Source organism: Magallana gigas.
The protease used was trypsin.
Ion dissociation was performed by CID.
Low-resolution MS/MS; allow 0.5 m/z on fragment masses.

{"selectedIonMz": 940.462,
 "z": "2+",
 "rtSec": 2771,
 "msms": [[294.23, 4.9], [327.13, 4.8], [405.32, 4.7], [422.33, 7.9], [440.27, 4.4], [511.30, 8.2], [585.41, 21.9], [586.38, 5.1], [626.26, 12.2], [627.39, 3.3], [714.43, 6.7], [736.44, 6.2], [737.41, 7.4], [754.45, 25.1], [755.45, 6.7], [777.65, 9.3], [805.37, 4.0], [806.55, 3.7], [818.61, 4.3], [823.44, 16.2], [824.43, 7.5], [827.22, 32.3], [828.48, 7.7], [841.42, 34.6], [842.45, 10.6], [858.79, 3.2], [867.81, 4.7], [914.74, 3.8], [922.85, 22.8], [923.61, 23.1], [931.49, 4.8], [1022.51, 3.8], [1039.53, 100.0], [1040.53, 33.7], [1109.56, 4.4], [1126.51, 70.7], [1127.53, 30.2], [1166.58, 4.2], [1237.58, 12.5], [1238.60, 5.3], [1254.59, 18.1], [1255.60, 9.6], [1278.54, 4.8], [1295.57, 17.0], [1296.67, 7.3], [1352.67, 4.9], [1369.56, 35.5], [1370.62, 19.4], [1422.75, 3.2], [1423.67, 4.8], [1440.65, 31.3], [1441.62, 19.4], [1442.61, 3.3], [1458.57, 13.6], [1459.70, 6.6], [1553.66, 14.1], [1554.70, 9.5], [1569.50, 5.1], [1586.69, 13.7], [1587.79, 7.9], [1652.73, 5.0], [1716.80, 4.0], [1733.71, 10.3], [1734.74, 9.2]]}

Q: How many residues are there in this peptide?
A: It has 16 residues.

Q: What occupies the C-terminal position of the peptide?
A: Residue: lysine (K).

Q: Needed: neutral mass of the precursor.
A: Neutral mass: 1878.909 Da; formula: (m/z − 1.00728) × 2.

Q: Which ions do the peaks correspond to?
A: y2 = 294.23, b3 = 327.13, y3-NH3 = 405.32, b4 = 440.27, b5 = 511.30, y4 = 585.41, y4 isotope = 586.38, b6 = 626.26, b6 isotope = 627.39, y5 = 714.43, b7-H2O = 736.44, b7-NH3 = 737.41, b7 = 754.45, b7 isotope = 755.45, y13++ = 777.65, b8-H2O = 823.44, y14++ = 827.22, y6 = 828.48, b8 = 841.42, b8 isotope = 842.45, precursor-H2O++ = 931.49, y8-NH3 = 1022.51, y8 = 1039.53, y8 isotope = 1040.53, y9-NH3 = 1109.56, y9 = 1126.51, y9 isotope = 1127.53, b11 = 1166.58, y10-NH3 = 1237.58, y10-NH3 isotope = 1238.60, y10 = 1254.59, y10 isotope = 1255.60, b12-NH3 = 1278.54, b12 = 1295.57, b12 isotope = 1296.67, y11-NH3 = 1352.67, y11 = 1369.56, y11 isotope = 1370.62, y12-NH3 = 1423.67, y12 = 1440.65, b13 = 1458.57, b13 isotope = 1459.70, y13 = 1553.66, y13 isotope = 1554.70, b14 = 1586.69, b14 isotope = 1587.79, y14 = 1652.73, b15-NH3 = 1716.80, b15 = 1733.71, b15 isotope = 1734.74

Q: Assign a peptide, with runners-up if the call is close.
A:
1. VQVLADQSPNNEYQFK (99%)

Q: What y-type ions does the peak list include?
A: y2, y4, y5, y6, y8, y9, y10, y11, y12, y13 and y14.

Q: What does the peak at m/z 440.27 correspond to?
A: m/z 440.27 is identified as b4, representing the first 4 residues (VQVL), charge 1+.

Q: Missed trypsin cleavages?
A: No missed sites.

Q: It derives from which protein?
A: Neural cell adhesion molecule 1 (A0A8W8L2H7), residues 661 to 676 (other genes whose proteins hold it: 3).